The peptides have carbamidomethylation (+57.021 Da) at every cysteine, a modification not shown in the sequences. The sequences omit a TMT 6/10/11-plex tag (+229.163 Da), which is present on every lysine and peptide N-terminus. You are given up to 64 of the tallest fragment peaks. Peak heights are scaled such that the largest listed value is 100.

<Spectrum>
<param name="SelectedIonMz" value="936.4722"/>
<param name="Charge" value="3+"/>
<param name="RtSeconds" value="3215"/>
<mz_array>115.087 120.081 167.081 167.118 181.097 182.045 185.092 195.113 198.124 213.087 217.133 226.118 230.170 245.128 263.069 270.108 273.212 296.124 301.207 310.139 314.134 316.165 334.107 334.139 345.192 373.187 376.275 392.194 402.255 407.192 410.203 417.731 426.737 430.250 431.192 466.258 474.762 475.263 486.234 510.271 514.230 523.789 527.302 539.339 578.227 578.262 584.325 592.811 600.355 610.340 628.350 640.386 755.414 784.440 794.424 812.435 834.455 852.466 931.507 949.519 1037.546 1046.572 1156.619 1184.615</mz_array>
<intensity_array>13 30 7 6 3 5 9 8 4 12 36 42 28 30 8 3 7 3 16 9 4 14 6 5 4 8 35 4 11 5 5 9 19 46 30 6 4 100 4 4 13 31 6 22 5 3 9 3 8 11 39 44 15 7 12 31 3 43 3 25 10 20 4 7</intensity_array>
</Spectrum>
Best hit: AEPTPSPQFPFADM[+15.9949]PPPDTYK - near certain, 99%
PTMs: oxidation on M14
Elemental formula: C124[13C]8H193N25[15N]2O38S
Monoisotopic mass: 2806.3930 Da
Cleavages seen: 14 of 20
Organism: Mus musculus
Neutral mass: 2806.395 Da
Order not shown by the fragments: P5-S6, P7-Q8, P10-M14
Ions assigned: y1 376.275, y2 539.339, y3 640.386, y4 755.414, y5 852.466, y5++ 426.737, y6 949.519, y6++ 475.263, y7 1046.572, y7++ 523.789, b1 301.207, b2 430.250, b3 527.302, b4 628.350, b6 812.435, b8 1037.546, b9 1184.615, y5-H2O 834.455, y5-H2O++ 417.731, y6-H2O 931.507, y6-H2O++ 466.258, b4-H2O 610.340, b6-H2O 794.424, a1 273.212, a2 402.255, a4 600.355, a6 784.440, a9 1156.619, int PS-H2O 167.081, int PP-CO 167.118, int PS 185.092, int PP 195.113, int PQ-CO 198.124, int PD 213.087, int FP-CO 217.133, int PQ 226.118, int FP 245.128, int DM[+15.9949] 263.069, int PDT-H2O 296.124, int PPD 310.139, int PDT 314.134, int PFA 316.165, int ADM[+15.9949] 334.107, int FAD 334.139, int PQF 373.187, int FPF 392.194, int PPPD 407.192, int PSPQ 410.203, int PFAD 431.192, int PFADM[+15.9949] 578.227, F immonium 120.081, whole tag 230.170

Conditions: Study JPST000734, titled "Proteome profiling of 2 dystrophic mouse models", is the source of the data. The origin of the sample is Mus musculus. Conditions of this sample: strain: C57BL/6 background; material: tibialis anterior muscle; health: mixed: healthy and Duchenne muscular dystrophy models; time: 16 weeks of age; multiplexed genotypes: wild type, mdx, mdx52 (3 mice each); fraction: IEF fraction 19. The proteins were cleaved with trypsin. MS/MS on Q Exactive, fragmentation by HCD.